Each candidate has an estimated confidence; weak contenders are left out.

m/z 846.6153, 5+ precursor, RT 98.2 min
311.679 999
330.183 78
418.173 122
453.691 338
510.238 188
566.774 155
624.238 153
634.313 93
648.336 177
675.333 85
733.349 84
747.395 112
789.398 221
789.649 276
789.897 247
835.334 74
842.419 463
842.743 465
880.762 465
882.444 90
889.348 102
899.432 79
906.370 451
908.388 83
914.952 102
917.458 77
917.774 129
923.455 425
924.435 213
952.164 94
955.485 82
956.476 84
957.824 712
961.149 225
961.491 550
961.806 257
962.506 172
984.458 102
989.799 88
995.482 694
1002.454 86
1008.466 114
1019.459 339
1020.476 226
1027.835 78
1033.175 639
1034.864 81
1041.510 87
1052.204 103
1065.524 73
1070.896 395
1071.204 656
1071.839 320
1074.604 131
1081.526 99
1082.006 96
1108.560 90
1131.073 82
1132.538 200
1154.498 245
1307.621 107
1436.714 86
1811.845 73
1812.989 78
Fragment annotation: y5^2 at 311.679 | int(ILC) at 330.183 | b5 at 624.238 | y11^2 at 648.336 | b7 at 835.334 | y23^3 at 842.419 | y24^3 at 880.762 | b8-NH3 at 889.348 | b8 at 906.370 | y25^3 at 923.455 | y26^3 at 961.149 | y26^3+i at 961.491 | y27^3 at 995.482 | b9-NH3 at 1002.454 | b9 at 1019.459 | y28^3 at 1033.175 | y30^3 at 1108.560 | b10 at 1132.538
Top candidate: AYM[Oxidation]QNPNAIILCIQDGSVDAERSIVTDLVSQMDPHGRR, fairly confident, 90%
Calculated mass: 4228.0463 Da
Precursor error: -1.5 ppm
Explained intensity: 44%
Cleavages seen: 12 of 37
Measured neutral mass: 4228.040 Da

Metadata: The biological source of the sample is Homo sapiens. Conditions of this sample: strain: HEK293; material: cell lysate; extract: GFP-Trap affinity pull-down. The proteins underwent trypsin digestion. MS/MS on Q Exactive HF-X, fragmentation by HCD.